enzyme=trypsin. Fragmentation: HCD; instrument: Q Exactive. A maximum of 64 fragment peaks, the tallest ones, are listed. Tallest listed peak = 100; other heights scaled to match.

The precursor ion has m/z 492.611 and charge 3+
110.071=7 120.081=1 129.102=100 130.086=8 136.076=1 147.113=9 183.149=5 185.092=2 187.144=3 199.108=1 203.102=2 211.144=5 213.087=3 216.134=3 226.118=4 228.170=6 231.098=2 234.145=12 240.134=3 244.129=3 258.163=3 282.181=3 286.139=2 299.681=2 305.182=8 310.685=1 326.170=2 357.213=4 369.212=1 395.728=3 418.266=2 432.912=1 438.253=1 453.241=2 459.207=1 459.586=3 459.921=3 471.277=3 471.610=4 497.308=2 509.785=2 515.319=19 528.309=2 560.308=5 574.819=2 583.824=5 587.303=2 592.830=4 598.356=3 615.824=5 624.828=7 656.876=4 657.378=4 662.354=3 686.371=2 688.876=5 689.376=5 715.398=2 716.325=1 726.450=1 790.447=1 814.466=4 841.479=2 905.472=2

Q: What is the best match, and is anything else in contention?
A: VKETLDKM[Oxidation]PLASK
Match probability: 0.99

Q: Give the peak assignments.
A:
129.10,y1-H2O+
130.09,y1-NH3+
147.11,y1+
211.14,b2-NH3+
216.13,y2-H2O+
228.17,b2+
234.15,y2+
258.16,y5++
282.18,int PLA
305.18,y3+
357.21,b3+
369.21,int PLAS
395.73,y7++
418.27,y4+
453.24,y8++
459.21,int ETLD
459.59,y12+++
459.92,y12+++ isotope
471.28,p-CH4SO+++
471.61,p-CH4SO+++ isotope
497.31,y5-H2O+
509.79,y9++
515.32,y5+
528.31,y10-CH4SO++
560.31,y10++
592.83,y11-CH4SO++
598.36,y6-CH4SO+
615.82,y11-H2O++
624.83,y11++
656.88,y12-CH4SO++
657.38,y12-CH4SO++ isotope
662.35,y6+
686.37,b6+
688.88,y12++
689.38,y12++ isotope
726.45,y7-CH4SO+
790.45,y7+
814.47,b7+
841.48,y8-CH4SO+
905.47,y8+